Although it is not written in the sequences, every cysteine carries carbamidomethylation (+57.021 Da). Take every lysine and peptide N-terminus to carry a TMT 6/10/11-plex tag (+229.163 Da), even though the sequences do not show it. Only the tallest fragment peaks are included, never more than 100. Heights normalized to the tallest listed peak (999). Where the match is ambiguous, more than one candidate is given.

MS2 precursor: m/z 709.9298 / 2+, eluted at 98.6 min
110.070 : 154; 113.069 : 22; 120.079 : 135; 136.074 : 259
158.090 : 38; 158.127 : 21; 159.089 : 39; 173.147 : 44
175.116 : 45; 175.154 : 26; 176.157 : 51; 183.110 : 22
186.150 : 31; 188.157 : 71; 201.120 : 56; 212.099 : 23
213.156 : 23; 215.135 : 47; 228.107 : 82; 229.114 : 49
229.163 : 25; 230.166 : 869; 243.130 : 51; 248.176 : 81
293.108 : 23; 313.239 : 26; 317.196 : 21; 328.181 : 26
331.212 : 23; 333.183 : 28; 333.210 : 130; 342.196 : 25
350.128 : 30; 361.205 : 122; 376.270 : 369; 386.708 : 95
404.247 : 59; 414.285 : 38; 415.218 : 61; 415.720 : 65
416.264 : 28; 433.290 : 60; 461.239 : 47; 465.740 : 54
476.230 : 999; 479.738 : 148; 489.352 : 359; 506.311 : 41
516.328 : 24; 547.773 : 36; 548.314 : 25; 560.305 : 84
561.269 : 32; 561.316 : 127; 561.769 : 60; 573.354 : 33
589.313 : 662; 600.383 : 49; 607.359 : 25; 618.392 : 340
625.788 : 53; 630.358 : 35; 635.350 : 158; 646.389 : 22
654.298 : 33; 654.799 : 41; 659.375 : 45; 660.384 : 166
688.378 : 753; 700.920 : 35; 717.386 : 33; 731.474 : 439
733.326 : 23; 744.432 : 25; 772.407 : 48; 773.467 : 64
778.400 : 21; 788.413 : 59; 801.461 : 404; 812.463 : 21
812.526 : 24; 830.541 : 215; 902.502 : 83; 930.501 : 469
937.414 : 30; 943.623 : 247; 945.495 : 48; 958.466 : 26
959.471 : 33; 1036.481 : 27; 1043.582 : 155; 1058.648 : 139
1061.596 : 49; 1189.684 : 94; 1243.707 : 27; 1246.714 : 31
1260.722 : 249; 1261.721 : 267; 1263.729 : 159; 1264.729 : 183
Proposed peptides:
#1 MDLVLELK: 99%
Modified residues: only the fixed ones | Molecular formula: C59[13C]8H117N11[15N]2O17S | Share of listed intensity explained: 64% | Backbone bonds with an ion: 7 of 7 | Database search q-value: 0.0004 | Taxon: Mus musculus | Precursor neutral mass: 1417.845 Da
Identified fragments: b2 (476.230), whole tag (230.166), b4 (688.378), b3 (589.313), b6 (930.501), y4 (731.474), b5 (801.461), y1 (376.270), y2 (489.352), y3 (618.392), y6 (943.623), y5 (830.541), a4 (660.384), b7 (1043.582), y7 (1058.648), a1 (333.210), a3 (561.316), b1 (361.205), a6 (902.502), a5 (773.467), int(DL-CO) (201.120), int(LE) (243.130), y3-H2O (600.383), int(DL) (229.114), int(LE-CO) (215.135), precursor-H2O++ (700.920), int(DLV) (328.181), int(VLE) (342.196), y5-H2O (812.526), int(LV) (213.156)

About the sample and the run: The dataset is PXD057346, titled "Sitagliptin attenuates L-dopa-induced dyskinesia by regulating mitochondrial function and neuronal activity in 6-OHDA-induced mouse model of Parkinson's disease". Source species: Mus musculus. Sample details: run type: fraction series; material: striatum; mixed conditions: vehicle + L-dopa and sitagliptin + L-dopa; fraction: fraction 11. The proteins had been digested by trypsin. These are HCD spectra acquired on Orbitrap Exploris 240.